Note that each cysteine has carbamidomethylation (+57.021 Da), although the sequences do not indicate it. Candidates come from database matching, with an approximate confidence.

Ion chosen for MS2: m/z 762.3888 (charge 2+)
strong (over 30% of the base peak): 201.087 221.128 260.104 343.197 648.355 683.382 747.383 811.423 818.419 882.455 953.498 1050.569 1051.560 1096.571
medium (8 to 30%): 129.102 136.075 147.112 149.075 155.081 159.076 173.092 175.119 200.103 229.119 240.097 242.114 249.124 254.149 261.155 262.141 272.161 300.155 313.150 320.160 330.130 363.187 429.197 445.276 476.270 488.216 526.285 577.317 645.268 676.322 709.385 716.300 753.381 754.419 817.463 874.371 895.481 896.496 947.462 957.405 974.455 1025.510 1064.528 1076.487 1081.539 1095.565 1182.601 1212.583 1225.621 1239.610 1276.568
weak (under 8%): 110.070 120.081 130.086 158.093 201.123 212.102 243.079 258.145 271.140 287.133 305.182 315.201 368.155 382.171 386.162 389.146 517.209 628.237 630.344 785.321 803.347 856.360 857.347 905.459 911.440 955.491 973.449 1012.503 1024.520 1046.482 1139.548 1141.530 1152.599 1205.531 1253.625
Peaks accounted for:
y1-H2O	129.102
y1-NH3	130.086
imm(Y)	136.075
y1	147.112
a2	173.092
b2	201.087
y2-NH3	258.145
a3	272.161
b3	300.155
b4	429.197
y4	445.276
y6	709.385
b7	716.300
p-H2O++	753.381
y8	895.481
y9	1024.520
y10	1095.565
Candidate peptides:
  AEVEAESVTYGIQK (0.90)
Elemental formula: C66H106N16O25
Theoretical neutral mass: 1522.7515 Da
Error: +7.6 ppm
Bonds covered: 9 of 13
Protein's organism: Sordaria macrospora
Order not shown by the fragments: A1-E2, T9-Y10, G11-Q13
Probable co-eluting peptide: TFAEEEAPSGM[+15.9949]LAR (2+, m/z 762.85): y1 175.119, b2 249.124, b3 320.160, y7 747.383, y8 818.419, y9 947.462

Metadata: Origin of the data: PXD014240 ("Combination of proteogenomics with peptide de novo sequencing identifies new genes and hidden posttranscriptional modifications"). This sample is of Sordaria macrospora origin. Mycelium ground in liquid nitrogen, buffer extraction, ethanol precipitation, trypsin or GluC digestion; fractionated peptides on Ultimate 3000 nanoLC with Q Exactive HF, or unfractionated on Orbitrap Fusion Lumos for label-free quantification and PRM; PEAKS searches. Enzyme: trypsin.